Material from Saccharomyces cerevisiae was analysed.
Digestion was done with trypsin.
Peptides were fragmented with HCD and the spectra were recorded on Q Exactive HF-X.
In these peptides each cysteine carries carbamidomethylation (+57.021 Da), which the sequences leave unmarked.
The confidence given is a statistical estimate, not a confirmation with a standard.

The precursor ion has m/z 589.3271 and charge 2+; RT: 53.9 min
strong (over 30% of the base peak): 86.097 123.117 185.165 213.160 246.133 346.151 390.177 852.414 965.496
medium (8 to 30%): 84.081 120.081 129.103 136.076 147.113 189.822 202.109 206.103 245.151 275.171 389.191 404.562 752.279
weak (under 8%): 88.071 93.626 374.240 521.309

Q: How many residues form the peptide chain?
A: The peptide has 10 residues.

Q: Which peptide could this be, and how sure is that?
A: VIISEDFVQK
Conf.: 0.99

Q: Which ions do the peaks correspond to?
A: 147.113 [y1] | 275.171 [y2] | 374.240 [y3] | 521.309 [y4] | 852.414 [y7] | 965.496 [y8] | 213.160 [b2] | 129.103 [y1-H2O] | 185.165 [a2] | 84.081 [imm(K-NH3)] | 86.097 [imm(L/I)] | 120.081 [imm(F)]

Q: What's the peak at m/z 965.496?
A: The ion at m/z 965.496 is y8, corresponding to the last 8 residues (ISEDFVQK), charge 1+.